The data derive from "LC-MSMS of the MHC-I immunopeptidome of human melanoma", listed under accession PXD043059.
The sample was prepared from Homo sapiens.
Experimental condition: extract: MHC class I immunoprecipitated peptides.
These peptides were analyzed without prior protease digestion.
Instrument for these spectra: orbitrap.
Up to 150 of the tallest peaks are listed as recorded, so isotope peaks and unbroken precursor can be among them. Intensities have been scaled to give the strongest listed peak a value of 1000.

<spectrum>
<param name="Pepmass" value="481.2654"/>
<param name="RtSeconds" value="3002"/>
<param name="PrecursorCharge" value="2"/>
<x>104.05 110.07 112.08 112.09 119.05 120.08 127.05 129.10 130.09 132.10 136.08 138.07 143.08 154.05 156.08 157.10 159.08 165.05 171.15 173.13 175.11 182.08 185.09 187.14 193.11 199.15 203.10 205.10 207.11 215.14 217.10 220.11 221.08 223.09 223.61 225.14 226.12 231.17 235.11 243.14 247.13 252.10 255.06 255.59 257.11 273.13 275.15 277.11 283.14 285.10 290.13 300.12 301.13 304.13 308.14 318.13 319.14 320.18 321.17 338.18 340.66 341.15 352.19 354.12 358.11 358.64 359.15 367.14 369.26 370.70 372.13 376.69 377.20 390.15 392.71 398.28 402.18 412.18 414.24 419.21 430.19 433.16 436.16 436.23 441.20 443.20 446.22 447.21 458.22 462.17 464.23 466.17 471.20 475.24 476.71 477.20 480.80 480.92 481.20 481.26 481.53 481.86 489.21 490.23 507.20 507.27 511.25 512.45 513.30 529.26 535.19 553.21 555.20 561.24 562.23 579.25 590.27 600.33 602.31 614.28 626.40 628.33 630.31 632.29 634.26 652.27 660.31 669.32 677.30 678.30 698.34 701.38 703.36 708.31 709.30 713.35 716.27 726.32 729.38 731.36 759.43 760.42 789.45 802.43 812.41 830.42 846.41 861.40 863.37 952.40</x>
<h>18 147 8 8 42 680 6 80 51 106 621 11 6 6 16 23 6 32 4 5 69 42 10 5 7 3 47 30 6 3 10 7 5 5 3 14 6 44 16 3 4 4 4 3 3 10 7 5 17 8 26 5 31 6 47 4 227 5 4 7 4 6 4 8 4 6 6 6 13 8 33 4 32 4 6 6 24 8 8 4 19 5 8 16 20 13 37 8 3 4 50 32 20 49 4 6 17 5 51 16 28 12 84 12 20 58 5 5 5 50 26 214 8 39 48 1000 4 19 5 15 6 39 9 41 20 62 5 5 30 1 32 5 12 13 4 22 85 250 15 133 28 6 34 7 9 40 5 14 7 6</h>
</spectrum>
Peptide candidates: {"TTDDKAVVL": "90%"}
Mods: none
Share of listed intensity explained: 12%
Cleavages seen: 7 of 8
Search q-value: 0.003
Protein match: FAD-dependent oxidoreductase domain-containing protein 1 (FOXRED1, Q96CU9)
Order not fixed by the main ion series: none
Peak labels: 132.10: y1, 231.17: y2, 759.43: y7, 203.10: b2, 318.13: b3, 433.16: b4, 561.24: b5, 632.29: b6, 731.36: b7, 830.42: b8, 185.09: b2-H2O, 300.12: b3-H2O, 614.28: b6-H2O, 308.14: b6-NH3++, 713.35: b7-H2O, 812.41: b8-H2O, 175.11: a2, 703.36: a7, 802.43: a8, 481.26: parent++
Looks chimeric with: RYGSDFYSM[Oxidation]HY [z=3] - 182.08: y1, 319.14: y2, 377.20: b3, 464.23: b4, 466.17: y3, 553.21: y4, 579.25: b5, 716.27: y5, 726.32: b6